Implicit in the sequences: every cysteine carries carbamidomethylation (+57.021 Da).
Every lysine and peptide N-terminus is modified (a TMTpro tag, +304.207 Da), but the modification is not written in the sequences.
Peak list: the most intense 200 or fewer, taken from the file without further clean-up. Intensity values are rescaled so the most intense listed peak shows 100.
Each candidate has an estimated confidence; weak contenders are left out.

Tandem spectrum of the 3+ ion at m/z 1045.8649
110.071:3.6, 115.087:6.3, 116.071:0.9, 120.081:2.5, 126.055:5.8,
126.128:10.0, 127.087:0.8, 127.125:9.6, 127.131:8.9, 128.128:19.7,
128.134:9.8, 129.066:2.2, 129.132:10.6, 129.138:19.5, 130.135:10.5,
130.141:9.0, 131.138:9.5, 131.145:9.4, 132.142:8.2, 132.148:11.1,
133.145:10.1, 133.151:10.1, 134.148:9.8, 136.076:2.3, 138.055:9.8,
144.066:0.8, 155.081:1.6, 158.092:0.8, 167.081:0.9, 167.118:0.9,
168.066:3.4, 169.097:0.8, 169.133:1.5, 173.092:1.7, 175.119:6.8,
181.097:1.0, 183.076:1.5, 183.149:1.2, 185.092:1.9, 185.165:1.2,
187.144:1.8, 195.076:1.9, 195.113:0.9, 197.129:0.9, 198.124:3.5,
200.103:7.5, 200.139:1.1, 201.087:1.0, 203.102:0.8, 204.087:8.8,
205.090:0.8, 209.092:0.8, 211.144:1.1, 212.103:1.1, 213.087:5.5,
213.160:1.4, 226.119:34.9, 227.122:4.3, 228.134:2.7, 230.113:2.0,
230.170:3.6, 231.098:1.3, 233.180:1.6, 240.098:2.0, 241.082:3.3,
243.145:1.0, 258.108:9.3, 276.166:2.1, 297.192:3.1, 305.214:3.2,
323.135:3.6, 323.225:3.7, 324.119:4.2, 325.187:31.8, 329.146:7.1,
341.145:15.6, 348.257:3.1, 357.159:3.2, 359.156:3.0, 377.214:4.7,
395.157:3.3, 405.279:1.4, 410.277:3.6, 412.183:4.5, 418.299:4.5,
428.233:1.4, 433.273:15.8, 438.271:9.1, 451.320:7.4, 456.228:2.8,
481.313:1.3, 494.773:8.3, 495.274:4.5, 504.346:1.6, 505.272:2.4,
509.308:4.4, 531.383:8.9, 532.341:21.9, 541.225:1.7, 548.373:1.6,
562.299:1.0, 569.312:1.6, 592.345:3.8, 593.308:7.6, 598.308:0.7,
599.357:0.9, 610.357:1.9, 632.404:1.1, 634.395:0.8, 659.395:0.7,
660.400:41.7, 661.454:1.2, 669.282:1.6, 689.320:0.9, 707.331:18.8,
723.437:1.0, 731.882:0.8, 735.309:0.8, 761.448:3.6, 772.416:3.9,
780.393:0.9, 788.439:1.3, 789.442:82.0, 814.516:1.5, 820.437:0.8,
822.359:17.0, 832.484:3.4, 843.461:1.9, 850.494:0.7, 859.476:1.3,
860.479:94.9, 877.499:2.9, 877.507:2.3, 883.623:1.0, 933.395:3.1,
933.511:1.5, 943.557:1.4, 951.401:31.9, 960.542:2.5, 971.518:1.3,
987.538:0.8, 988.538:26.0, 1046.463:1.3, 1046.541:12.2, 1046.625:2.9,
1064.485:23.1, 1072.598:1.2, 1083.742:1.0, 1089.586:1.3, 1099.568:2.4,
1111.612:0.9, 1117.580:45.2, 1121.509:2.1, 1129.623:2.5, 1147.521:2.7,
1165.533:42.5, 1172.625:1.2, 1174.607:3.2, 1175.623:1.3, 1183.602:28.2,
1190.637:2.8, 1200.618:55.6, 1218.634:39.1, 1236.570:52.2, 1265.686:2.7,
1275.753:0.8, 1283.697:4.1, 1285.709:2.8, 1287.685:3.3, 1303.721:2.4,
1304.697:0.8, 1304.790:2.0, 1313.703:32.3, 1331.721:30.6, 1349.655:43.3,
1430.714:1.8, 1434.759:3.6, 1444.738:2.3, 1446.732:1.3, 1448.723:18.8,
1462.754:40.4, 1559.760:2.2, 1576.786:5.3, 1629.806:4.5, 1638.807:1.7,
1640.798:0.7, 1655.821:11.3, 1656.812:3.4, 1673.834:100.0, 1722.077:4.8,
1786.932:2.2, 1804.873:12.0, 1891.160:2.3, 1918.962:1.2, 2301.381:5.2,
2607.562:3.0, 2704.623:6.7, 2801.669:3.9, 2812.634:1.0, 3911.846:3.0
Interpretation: QVQEAQETLMPQVLATLEDDSQTTR
Assignment confidence: almost certain, 99%
Molecular formula: C125[13C]7H220N34[15N]2O49S
Error: +0.1 ppm
Share of listed intensity explained: 82%
Cleavages seen: 23 of 24
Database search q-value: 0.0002
Measured neutral mass: 3134.573 Da
Identified fragments: 175.119 (y1), 276.166 (y2), 377.214 (y3), 505.272 (y4), 707.331 (y6), 822.359 (y7), 951.401 (y8), 1064.485 (y9), 1165.533 (y10), 1236.570 (y11), 1349.655 (y12), 1448.723 (y13), 1576.786 (y14), 1673.834 (y15), 1804.873 (y16), 433.273 (b1), 532.341 (b2), 660.400 (b3), 789.442 (b4), 860.479 (b5), 988.538 (b6), 1117.580 (b7), 1218.634 (b8), 1331.721 (b9), 1462.754 (b10), 1786.932 (b13), 158.092 (y1-NH3), 689.320 (y6-H2O), 933.395 (y8-H2O), 1147.521 (y10-H2O), 1430.714 (y13-H2O), 1559.760 (y14-NH3), 1655.821 (y15-H2O), 772.416 (b4-NH3), 843.461 (b5-NH3), 971.518 (b6-NH3), 1099.568 (b7-H2O), 1200.618 (b8-H2O), 1313.703 (b9-H2O), 1444.738 (b10-H2O), 405.279 (a1), 504.346 (a2), 632.404 (a3), 761.448 (a4), 832.484 (a5), 960.542 (a6), 1089.586 (a7), 1190.637 (a8), 1303.721 (a9), 1434.759 (a10), 155.081 (internal-AT-H2O), 173.092 (internal-AT), 183.076 (internal-EA-H2O), 185.092 (internal-TT-H2O), 185.165 (internal-VL-CO), 198.124 (internal-PQ-CO), 200.103 (internal-AQ), 200.139 (internal-VQ-CO), 201.087 (internal-EA), 203.102 (internal-TT), 212.103 (internal-QT-H2O), 213.087 (internal-ET-H2O), 213.160 (internal-VL), 226.119 (internal-PQ), 228.134 (internal-VQ), 230.113 (internal-QT), 231.098 (internal-ET), 240.098 (internal-QE-H2O), 258.108 (internal-QE), 325.187 (internal-PQV), 329.146 (internal-QEA), 341.145 (internal-QET-H2O), 357.159 (internal-MPQ), 359.156 (internal-QET), 438.271 (internal-PQVL), 456.228 (internal-MPQV), 509.308 (internal-PQVLA), 610.357 (internal-PQVLAT), 305.214 (cleaved tag), 126.128 (reporter ion), 127.125 (reporter ion), 127.131 (reporter ion), 128.128 (reporter ion), 128.134 (reporter ion), 129.132 (reporter ion), 129.138 (reporter ion), 130.135 (reporter ion), 130.141 (reporter ion), 131.138 (reporter ion), 131.145 (reporter ion), 132.142 (reporter ion), 132.148 (reporter ion), 133.145 (reporter ion), 133.151 (reporter ion), 134.148 (reporter ion), 227.122 (internal-PQ isotope), 1656.812 (y15-H2O isotope)

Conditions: The biological material was derived from Rattus norvegicus. Recorded for this sample: material: hippocampus; time: young adult (8 weeks old at start); tmt mix: ethanol gavage and water gavage rats; fraction: 16. Proteins were proteolysed with trypsin. Data acquired on Q Exactive HF.